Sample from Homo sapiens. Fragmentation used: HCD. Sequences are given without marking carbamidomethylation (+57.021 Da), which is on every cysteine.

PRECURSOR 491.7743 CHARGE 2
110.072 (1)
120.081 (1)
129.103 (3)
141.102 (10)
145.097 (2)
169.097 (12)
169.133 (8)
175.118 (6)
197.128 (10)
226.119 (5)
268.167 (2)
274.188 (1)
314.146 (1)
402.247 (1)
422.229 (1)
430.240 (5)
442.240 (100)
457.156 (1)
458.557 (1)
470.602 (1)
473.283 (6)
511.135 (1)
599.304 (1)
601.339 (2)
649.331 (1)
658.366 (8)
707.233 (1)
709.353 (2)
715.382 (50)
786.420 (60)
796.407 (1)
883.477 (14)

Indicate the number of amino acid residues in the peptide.
It contains 10 residues.

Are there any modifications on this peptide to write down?
No reportable modification.

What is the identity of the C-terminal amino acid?
It is arginine (R).

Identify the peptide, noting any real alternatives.
VPAGGQAQVR - 0.99

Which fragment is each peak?
| m/z | ion |
|---|---|
| 141.102 | int(PA-CO) |
| 169.097 | int(PA) |
| 169.133 | a2 |
| 175.118 | y1 |
| 197.128 | b2 |
| 226.119 | int(PAG) |
| 268.167 | b3 |
| 274.188 | y2 |
| 314.146 | int(AGGQ) |
| 402.247 | y3 |
| 442.240 | y9++ |
| 473.283 | y4 |
| 601.339 | y5 |
| 658.366 | y6 |
| 709.353 | b8 |
| 715.382 | y7 |
| 786.420 | y8 |
| 883.477 | y9 |

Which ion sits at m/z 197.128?
The ion at m/z 197.128 is b2, corresponding to the first 2 residues (VP), charge 1+.

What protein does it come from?
EEF1A lysine methyltransferase 3 (EEF1AKMT3, Q96AZ1), residues 120 to 129.

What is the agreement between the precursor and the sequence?
The calculated m/z equals 491.7751; accordingly, the error equals -1.6 ppm.

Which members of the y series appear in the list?
y1, y2, y3, y4, y5, y6, y7, y8 and y9.